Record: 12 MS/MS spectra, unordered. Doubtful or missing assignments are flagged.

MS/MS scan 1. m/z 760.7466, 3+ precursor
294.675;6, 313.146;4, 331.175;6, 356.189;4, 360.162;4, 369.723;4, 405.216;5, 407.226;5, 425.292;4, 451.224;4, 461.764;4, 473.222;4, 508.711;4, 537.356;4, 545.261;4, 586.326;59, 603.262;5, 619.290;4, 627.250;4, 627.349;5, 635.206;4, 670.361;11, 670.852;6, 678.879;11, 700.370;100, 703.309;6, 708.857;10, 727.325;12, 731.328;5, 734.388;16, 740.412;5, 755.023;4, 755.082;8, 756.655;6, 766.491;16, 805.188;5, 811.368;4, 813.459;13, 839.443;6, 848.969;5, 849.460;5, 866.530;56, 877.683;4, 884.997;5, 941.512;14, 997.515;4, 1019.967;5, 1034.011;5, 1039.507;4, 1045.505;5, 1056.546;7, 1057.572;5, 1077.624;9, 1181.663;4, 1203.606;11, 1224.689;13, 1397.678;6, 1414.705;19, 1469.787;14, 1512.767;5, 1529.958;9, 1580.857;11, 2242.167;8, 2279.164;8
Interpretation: KPVVLEVTPGGFDQINPVTNR
How sure: fairly confident, 90%
Close rivals: none close
Mods: none | Theoretical neutral mass: 2279.2274 Da | Explained intensity: 59% | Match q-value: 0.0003 | Protein: DnaJ heat shock protein family (Hsp40) member C13 (Dnajc13, D4AFX7)
Ions assigned: 586.33 is y5 | 700.37 is y6 | 813.46 is y7 | 407.23 is y7^2 | 941.51 is y8 | 1056.55 is y9 | 1203.61 is y10 | 1414.71 is y13 | 866.53 is b8 | 1077.62 is b11 | 1224.69 is b12 | 670.36 is b13^2 | 734.39 is b14^2 | 1580.86 is b15 | 1039.51 is y9-NH3 | 1397.68 is y13-NH3 | 839.44 is b16-NH3^2 | 755.08 is parent-NH3^3 | 356.19 is int(QIN)

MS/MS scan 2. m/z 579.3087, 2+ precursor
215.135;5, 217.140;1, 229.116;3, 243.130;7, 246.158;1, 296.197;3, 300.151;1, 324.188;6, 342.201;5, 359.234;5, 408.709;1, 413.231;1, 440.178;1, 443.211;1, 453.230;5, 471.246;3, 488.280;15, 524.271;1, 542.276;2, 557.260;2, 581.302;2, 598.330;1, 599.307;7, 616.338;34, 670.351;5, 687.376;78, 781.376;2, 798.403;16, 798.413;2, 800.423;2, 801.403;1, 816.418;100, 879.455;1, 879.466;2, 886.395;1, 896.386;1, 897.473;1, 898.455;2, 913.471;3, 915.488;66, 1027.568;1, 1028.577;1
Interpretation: ELVEAQELAR
How sure: confident, 99%
Close rivals: none close
Mods: none | Theoretical neutral mass: 1156.6088 Da | Explained intensity: 90% | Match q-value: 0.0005 | Protein: Sarcolemmal membrane-associated protein (Slmap, Q3URD3)
Ions assigned: 246.16 is y2 | 359.23 is y3 | 488.28 is y4 | 616.34 is y5 | 687.38 is y6 | 816.42 is y7 | 408.71 is y7^2 | 915.49 is y8 | 1028.58 is y9 | 243.13 is b2 | 342.20 is b3 | 471.25 is b4 | 542.28 is b5 | 670.35 is b6 | 598.33 is y5-H2O | 599.31 is y5-NH3 | 798.41 is y7-H2O | 897.47 is y8-H2O | 898.46 is y8-NH3 | 324.19 is b3-H2O | 453.23 is b4-H2O | 524.27 is b5-H2O | 781.38 is b7-H2O | 215.14 is a2 | 229.12 is int(VE) | 300.15 is int(VEA)

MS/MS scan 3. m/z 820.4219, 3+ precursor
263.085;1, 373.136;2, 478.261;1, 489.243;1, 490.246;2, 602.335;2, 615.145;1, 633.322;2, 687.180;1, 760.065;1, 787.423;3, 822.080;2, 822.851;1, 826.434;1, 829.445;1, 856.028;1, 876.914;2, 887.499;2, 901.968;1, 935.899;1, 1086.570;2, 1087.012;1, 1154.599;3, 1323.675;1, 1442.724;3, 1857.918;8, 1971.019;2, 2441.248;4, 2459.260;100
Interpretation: KC(cam)TVIGGSGFLGQHMVEQLLER
How sure: tentative, 60%
Close rivals: something else (tentative, 40%)
Ions assigned: 787.42 is y6 | 1154.60 is y9 | 1857.92 is y17 | 1971.02 is y18 | 489.24 is b4 | 602.34 is b5 | 1442.72 is b14 | 633.32 is y10-NH3^2 | 2459.26 is parent

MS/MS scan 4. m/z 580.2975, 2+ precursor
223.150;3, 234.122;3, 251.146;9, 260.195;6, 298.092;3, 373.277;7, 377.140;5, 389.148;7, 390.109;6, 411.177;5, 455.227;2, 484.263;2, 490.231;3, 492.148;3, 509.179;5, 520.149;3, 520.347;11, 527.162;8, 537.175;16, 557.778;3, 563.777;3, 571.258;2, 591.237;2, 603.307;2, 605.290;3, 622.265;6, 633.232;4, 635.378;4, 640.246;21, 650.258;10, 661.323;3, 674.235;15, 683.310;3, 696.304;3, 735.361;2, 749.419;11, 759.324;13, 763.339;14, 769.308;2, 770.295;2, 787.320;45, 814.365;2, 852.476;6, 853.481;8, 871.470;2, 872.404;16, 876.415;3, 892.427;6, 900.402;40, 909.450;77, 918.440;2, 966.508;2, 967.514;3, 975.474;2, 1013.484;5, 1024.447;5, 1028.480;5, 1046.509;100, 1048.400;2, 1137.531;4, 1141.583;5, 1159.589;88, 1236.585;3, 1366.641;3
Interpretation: IHC(cam)NDFLIK
How sure: confident, 99%
Close rivals: none close
Mods: carbamidomethylation on C3 | Theoretical neutral mass: 1158.5856 Da | Explained intensity: 76% | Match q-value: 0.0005 | Protein: Calicin (Ccin, Q8CDE2)
Ions assigned: 260.20 is y2 | 373.28 is y3 | 520.35 is y4 | 635.38 is y5 | 749.42 is y6 | 909.45 is y7 | 455.23 is y7^2 | 1046.51 is y8 | 251.15 is b2 | 411.18 is b3 | 640.25 is b5 | 787.32 is b6 | 900.40 is b7 | 1013.48 is b8 | 892.43 is y7-NH3 | 1028.48 is y8-H2O | 769.31 is b6-H2O | 770.30 is b6-NH3 | 759.32 is a6 | 872.40 is a7 | 1159.59 is parent | 390.11 is int(C(cam)ND) | 490.23 is int(NDFL) | 527.16 is int(HC(cam)ND) | 537.18 is int(C(cam)NDF)

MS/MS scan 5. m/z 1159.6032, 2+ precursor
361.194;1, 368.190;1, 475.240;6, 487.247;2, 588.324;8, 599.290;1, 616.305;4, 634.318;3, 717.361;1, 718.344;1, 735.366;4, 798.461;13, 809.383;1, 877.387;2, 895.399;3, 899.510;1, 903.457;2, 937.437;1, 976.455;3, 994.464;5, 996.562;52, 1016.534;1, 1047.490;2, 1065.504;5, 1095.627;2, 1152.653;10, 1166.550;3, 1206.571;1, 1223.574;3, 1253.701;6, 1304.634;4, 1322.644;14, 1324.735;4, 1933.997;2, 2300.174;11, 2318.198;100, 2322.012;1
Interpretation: GQTVTFTC(cam)VATGVPTPIINWR
How sure: confident, 99%
Close rivals: none close
Mods: carbamidomethylation on C8 | Theoretical neutral mass: 2317.1889 Da | Explained intensity: 93% | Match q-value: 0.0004 | Protein: Basement membrane-specific heparan sulfate proteoglycan core protein (Hspg2, Q05793)
Ions assigned: 361.19 is y2 | 475.24 is y3 | 588.32 is y4 | 798.46 is y6 | 899.51 is y7 | 996.56 is y8 | 1095.63 is y9 | 1152.65 is y10 | 1253.70 is y11 | 1324.74 is y12 | 1016.53 is y18^2 | 487.25 is b5 | 634.32 is b6 | 735.37 is b7 | 895.40 is b8 | 994.46 is b9 | 1065.50 is b10 | 1166.55 is b11 | 1223.57 is b12 | 1322.64 is b13 | 368.19 is b4-H2O | 616.31 is b6-H2O | 717.36 is b7-H2O | 718.34 is b7-NH3 | 877.39 is b8-H2O | 976.46 is b9-H2O | 1047.49 is b10-H2O | 1304.63 is b13-H2O | 2318.20 is parent

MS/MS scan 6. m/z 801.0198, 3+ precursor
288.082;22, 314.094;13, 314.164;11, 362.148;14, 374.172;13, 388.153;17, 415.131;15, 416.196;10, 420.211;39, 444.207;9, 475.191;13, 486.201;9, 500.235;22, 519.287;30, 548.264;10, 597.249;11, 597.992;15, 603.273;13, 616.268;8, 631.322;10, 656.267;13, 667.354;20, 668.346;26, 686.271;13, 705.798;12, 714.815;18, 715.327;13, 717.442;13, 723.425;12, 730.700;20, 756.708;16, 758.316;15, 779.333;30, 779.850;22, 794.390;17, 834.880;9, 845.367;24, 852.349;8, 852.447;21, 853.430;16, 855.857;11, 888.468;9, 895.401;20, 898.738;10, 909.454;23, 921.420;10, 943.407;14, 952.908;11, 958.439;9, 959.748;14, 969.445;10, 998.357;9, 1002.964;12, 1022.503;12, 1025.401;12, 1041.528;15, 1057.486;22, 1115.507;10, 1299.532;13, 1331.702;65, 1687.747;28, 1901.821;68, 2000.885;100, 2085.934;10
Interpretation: DGDIVDVMEKC(cam)DDGWFVGTSR
How sure: fairly confident, 90%
Close rivals: none close
Mods: carbamidomethylation on C11 | Theoretical neutral mass: 2400.0362 Da | Explained intensity: 34% | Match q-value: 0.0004 | Protein: Sorbin and SH3 domain-containing protein 1 (Sorbs1, Q62417)
Ions assigned: 519.29 is y5 | 852.45 is y7 | 909.45 is y8 | 1299.53 is y11 | 1687.75 is y14 | 1901.82 is y16 | 2000.89 is y17 | 1057.49 is y18^2 | 288.08 is b3 | 500.24 is b5 | 845.37 is b8 | 705.80 is y12-NH3^2 | 597.25 is b6-H2O

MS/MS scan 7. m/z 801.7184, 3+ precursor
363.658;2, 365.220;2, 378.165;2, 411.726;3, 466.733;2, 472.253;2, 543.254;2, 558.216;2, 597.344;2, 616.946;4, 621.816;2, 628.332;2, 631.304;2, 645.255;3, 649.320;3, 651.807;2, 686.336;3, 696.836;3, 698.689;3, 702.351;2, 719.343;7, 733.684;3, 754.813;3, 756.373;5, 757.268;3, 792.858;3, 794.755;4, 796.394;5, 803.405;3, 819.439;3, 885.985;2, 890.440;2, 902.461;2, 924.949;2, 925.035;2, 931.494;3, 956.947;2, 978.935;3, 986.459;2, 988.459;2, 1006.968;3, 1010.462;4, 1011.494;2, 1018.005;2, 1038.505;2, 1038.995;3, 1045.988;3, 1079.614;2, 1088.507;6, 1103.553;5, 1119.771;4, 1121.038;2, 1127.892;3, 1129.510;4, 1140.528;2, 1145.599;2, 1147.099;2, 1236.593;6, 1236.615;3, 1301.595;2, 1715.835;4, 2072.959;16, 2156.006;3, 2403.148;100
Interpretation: KTTPEYVFHC(cam)QSAVMSATFAK
How sure: fairly confident, 90%
Close rivals: none close
Mods: carbamidomethylation on C10 | Theoretical neutral mass: 2402.1399 Da | Explained intensity: 50% | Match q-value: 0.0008 | Protein: Cytoplasmic dynein 1 intermediate chain 2 (Dync1i2, O88487)
Ions assigned: 365.22 is y3 | 719.34 is y13^2 | 792.86 is y14^2 | 988.46 is y17^2 | 2072.96 is y18 | 819.44 is b7 | 1103.55 is b9 | 2156.01 is y19-H2O | 1129.51 is y20-NH3^2 | 702.35 is b6-H2O | 2403.15 is parent

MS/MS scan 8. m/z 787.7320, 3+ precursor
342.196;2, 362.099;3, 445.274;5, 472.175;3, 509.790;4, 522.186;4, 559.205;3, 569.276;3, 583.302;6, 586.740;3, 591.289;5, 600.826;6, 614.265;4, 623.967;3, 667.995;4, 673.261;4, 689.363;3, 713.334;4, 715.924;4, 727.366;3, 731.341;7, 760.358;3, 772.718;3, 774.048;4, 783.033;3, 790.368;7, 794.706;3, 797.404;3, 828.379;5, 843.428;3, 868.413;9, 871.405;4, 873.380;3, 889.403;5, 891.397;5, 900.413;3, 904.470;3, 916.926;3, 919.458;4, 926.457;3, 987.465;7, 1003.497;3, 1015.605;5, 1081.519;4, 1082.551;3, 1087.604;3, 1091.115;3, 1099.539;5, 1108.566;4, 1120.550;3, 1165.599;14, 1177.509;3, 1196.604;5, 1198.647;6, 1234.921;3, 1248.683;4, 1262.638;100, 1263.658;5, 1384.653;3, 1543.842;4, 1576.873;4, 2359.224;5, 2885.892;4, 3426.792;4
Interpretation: SLIEQC(cam)SAPLPPSIFM(ox)ELANK
How sure: fairly confident, 90%
Close rivals: none close
Mods: carbamidomethylation on C6 and oxidation on M16 | Theoretical neutral mass: 2360.1756 Da | Explained intensity: 49% | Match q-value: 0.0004 | Protein: Farnesyl pyrophosphate synthase (Fdps, Q920E5)
Ions assigned: 445.27 is y4 | 868.41 is y7 | 1165.60 is y10 | 583.30 is y10^2 | 1262.64 is y11 | 1543.84 is y14 | 731.34 is b6 | 889.40 is b8 | 1099.54 is b10 | 1196.60 is b11 | 1198.65 is y11-CH4SO | 713.33 is b6-H2O | 871.41 is b8-H2O | 1081.52 is b10-H2O

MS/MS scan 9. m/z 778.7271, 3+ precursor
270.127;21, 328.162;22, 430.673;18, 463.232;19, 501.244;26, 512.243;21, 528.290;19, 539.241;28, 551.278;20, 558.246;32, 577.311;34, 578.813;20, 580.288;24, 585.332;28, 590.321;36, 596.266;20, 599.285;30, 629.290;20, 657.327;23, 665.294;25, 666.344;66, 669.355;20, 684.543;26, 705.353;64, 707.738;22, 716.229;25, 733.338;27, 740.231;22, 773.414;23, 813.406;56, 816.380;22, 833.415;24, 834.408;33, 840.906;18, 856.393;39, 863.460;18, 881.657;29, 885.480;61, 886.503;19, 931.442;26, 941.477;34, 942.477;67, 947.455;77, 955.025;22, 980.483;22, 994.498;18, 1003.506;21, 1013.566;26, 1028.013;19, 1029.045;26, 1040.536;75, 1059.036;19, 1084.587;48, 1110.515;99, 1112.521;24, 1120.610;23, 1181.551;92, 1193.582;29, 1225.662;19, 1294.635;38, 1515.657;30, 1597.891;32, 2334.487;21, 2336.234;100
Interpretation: AIAQQTAEQVLAYNQDLSGWK
How sure: fairly confident, 90%
Close rivals: none close
Mods: none | Theoretical neutral mass: 2333.1652 Da | Explained intensity: 29% | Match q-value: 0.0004 | Protein: StAR-related lipid transfer protein 6 (Stard6, P59096)
Ions assigned: 590.32 is y5 | 705.35 is y6 | 833.42 is y7 | 947.46 is y8 | 1110.52 is y9 | 1181.55 is y10 | 1294.64 is y11 | 813.41 is b8 | 1040.54 is b10 | 816.38 is y7-NH3 | 328.16 is int(AQQ)

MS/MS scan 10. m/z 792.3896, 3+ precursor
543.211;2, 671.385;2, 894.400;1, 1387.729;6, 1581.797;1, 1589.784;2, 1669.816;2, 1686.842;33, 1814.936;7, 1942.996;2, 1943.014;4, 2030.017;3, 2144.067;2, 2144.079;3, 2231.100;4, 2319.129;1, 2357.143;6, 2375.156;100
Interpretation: GSSGGSGAKPSDTASEATRPATLNR
How sure: fairly confident, 90%
Close rivals: none close
Mods: none | Theoretical neutral mass: 2374.1473 Da | Explained intensity: 91% | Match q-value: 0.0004 | Protein: Eukaryotic translation initiation factor 4 gamma 1 (Eif4g1, Q6NZJ6)
Ions assigned: 671.39 is y6 | 1387.73 is y13 | 1589.78 is y15 | 1686.84 is y16 | 1814.94 is y17 | 1943.00 is y19 | 2030.02 is y20 | 2144.07 is y22 | 2231.10 is y23 | 1669.82 is y16-NH3 | 543.21 is b8-H2O | 2375.16 is parent

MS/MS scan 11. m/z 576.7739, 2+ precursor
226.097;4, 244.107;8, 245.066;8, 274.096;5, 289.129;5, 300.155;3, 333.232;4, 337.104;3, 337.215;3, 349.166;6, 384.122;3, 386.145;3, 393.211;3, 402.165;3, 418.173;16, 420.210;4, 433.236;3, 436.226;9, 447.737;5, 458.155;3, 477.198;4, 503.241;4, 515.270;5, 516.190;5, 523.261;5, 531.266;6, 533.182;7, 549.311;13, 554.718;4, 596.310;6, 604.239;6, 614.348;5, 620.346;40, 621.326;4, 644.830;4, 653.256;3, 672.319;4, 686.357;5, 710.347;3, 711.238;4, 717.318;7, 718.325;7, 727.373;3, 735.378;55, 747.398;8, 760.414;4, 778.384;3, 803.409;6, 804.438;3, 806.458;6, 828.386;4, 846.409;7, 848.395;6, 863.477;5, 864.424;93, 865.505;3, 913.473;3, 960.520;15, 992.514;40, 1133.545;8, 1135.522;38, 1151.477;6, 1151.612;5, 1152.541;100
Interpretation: C(cam)KEDAIFNR
How sure: confident, 99%
Close rivals: none close
Mods: carbamidomethylation on C1 | Theoretical neutral mass: 1151.5393 Da | Explained intensity: 59% | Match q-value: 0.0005 | Protein: Sulfotransferase 1E1 (Sult1e1, P49891)
Ions assigned: 436.23 is y3 | 549.31 is y4 | 620.35 is y5 | 735.38 is y6 | 864.42 is y7 | 992.51 is y8 | 289.13 is b2 | 418.17 is b3 | 604.24 is b5 | 717.32 is b6 | 846.41 is y7-H2O | 1152.54 is parent | 300.16 is int(DAI)

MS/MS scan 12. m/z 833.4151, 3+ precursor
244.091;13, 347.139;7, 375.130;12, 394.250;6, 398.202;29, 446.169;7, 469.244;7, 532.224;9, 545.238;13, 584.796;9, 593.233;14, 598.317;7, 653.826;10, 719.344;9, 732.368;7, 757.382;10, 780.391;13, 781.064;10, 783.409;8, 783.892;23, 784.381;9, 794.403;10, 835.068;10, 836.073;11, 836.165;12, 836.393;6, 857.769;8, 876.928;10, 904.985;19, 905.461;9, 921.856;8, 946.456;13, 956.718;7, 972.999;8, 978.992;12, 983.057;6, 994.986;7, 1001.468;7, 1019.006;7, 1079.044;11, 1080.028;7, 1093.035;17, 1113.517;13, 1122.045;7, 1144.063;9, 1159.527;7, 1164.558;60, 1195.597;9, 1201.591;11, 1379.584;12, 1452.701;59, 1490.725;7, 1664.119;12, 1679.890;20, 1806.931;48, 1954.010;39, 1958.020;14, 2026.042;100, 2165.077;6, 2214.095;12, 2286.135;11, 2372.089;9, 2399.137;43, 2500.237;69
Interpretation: VADGMAFGALLPC(cam)KEC(cam)SGQLVFK
How sure: fairly confident, 90%
Close rivals: none close
Mods: carbamidomethylation on C13 and carbamidomethylation on C16 | Theoretical neutral mass: 2497.2168 Da | Explained intensity: 29% | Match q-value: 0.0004 | Protein: Poly [ADP-ribose] polymerase 1 (Parp1, P11103)
Ions assigned: 1195.60 is y10 | 598.32 is y10^2 | 1452.70 is y12 | 783.41 is y13^2 | 1806.93 is y16 | 1954.01 is y17 | 1164.56 is y21^2 | 2399.14 is y22 | 545.24 is b6 | 244.09 is int(ADG)

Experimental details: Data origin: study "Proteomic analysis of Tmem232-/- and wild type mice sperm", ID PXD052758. The sample comes from Mus musculus. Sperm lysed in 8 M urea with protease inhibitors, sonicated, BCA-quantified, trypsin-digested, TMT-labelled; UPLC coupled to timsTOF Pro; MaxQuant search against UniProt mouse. Digestion of the proteins employed trypsin. Acquisition was done on timsTOF Pro. The software merged each recognised isotope cluster into one peak at charge 1.